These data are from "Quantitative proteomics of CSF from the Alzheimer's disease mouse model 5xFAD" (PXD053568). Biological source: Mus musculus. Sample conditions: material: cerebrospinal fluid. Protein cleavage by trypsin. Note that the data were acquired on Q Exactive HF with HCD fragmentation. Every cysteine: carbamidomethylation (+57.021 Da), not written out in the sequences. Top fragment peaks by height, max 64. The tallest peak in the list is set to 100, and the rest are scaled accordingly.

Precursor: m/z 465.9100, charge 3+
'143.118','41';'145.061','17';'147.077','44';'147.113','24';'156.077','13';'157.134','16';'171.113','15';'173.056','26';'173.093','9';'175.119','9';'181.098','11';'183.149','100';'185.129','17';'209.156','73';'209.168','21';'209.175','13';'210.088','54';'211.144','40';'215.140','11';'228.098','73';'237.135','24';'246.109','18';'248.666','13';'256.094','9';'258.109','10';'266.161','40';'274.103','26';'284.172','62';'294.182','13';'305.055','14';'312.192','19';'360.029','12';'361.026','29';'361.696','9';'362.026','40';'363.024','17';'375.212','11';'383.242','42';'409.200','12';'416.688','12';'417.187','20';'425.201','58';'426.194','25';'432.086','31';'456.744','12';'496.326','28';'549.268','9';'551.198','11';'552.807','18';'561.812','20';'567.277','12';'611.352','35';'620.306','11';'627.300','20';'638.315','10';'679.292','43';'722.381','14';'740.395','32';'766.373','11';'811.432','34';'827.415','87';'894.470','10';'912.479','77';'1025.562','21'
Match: DGTPLTAEDIVHK [99%]
Molecular formula: C60H98N16O22
Matched intensity: 39%
Protein: Secretogranin-3 (Scg3, P47867)
Protein positions: 145-157
Protein's organism: Mus musculus
Precursor neutral mass: 1394.708 Da
Specificity: one end was not made by the enzyme
Order not fixed by the main ion series: D1-G2
Annotation:
'143.118','41' "none";'145.061','17' "a2+";'147.077','44' "none";'147.113','24' "y1+";'156.077','13' "none";'157.134','16' "none";'171.113','15' "none";'173.056','26' "b2+";'173.093','9' "none";'175.119','9' "none";'181.098','11' "none";'183.149','100' "none";'185.129','17' "none";'209.156','73' "none";'209.168','21' "none";'209.175','13' "none";'210.088','54' "none";'211.144','40' "none";'215.140','11' "none";'228.098','73' "none";'237.135','24' "none";'246.109','18' "a3+";'248.666','13' "y4++";'256.094','9' "b3-H2O+";'258.109','10' "none";'266.161','40' "y2-H2O+";'274.103','26' "b3+";'284.172','62' "y2+";'294.182','13' "TPL-H2O internal";'305.055','14' "none";'312.192','19' "TPL internal";'360.029','12' "none";'361.026','29' "none";'361.696','9' "y6-H2O++";'362.026','40' "none";'363.024','17' "none";'375.212','11' "none";'383.242','42' "y3+";'409.200','12' "none";'416.688','12' "none";'417.187','20' "none";'425.201','58' "none";'426.194','25' "none";'432.086','31' "none";'456.744','12' "y8++";'496.326','28' "y4+";'549.268','9' "none";'551.198','11' "none";'552.807','18' "y10-H2O++";'561.812','20' "y10++";'567.277','12' "b6-H2O+";'611.352','35' "y5+";'620.306','11' "none";'627.300','20' "PLTAED internal";'638.315','10' "b7-H2O+";'679.292','43' "none";'722.381','14' "y6-H2O+";'740.395','32' "y6+";'766.373','11' "none";'811.432','34' "y7+";'827.415','87' "none";'894.470','10' "y8-H2O+";'912.479','77' "y8+";'1025.562','21' "y9+"